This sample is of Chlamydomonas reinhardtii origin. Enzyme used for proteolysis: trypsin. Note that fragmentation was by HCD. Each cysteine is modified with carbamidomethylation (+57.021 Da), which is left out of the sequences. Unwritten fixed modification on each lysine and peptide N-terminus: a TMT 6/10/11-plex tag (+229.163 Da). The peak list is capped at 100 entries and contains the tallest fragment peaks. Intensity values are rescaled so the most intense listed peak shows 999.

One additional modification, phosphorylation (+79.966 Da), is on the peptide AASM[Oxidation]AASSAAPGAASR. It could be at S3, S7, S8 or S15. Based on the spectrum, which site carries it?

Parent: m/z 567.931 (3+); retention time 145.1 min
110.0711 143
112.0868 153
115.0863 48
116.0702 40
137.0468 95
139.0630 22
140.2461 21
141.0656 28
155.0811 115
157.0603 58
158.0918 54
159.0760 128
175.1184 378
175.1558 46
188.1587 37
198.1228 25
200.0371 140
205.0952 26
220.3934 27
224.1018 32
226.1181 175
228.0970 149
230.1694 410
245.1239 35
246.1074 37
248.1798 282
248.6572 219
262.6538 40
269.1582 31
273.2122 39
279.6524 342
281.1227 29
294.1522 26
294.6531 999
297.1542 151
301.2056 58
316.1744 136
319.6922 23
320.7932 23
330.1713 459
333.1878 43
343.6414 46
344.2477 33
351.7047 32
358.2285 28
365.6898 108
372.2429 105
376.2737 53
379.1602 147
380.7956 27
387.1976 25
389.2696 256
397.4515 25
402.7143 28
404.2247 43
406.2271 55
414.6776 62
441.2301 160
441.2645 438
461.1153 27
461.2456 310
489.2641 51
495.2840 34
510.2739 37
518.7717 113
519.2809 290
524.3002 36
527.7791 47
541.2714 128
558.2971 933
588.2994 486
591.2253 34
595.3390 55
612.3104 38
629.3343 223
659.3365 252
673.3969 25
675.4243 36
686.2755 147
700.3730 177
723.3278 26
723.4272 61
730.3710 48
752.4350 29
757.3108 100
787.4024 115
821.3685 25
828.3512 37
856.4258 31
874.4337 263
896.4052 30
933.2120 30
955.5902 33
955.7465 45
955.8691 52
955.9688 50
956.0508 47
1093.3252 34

With the modification on S3 there is a fit to b(4) at 686.2755, b(5) at 757.3108 and y(10) at 874.4337; with it on S7 there is not. The modification must be on S3, not on S8, to fit b(4) at 686.2755, y(9) at 787.4024 and y(10) at 874.4337. It is S3, and not S15, that fits y(6)²⁺ at 279.6524, y(5) at 461.2456 and y(6) at 558.2971. The modification is on S3: AAS[Phospho]M[Oxidation]AASSAAPGAASR.

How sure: almost certain
Peak annotations: R-NH3 immonium at 112.0868; internal-AS-H2O at 141.0656; internal-PG at 155.0811; y(1)-NH3 at 158.0918; internal-AS at 159.0760; y(1) at 175.1184; internal-APG at 226.1181; internal-ASS-H2O at 228.0970; tag ion at 230.1694; y(2)-NH3 at 245.1239; internal-ASS at 246.1074; a(1) at 273.2122; y(6)²⁺ at 279.6524; internal-AAPG at 297.1542; b(1) at 301.2056; y(3) at 333.1878; a(2) at 344.2477; b(2) at 372.2429; y(4)-NH3 at 387.1976; y(4) at 404.2247; b(3)-H3PO4 at 441.2645; y(5) at 461.2456; y(6)-NH3 at 541.2714; y(6) at 558.2971; b(4)-H3PO4 at 588.2994; y(7)-NH3 at 612.3104; y(7) at 629.3343; b(5)-H3PO4 at 659.3365; b(4) at 686.2755; y(8) at 700.3730; b(6)-H3PO4 at 730.3710; b(5) at 757.3108; y(9) at 787.4024; b(6) at 828.3512; y(10)-H2O at 856.4258; y(10) at 874.4337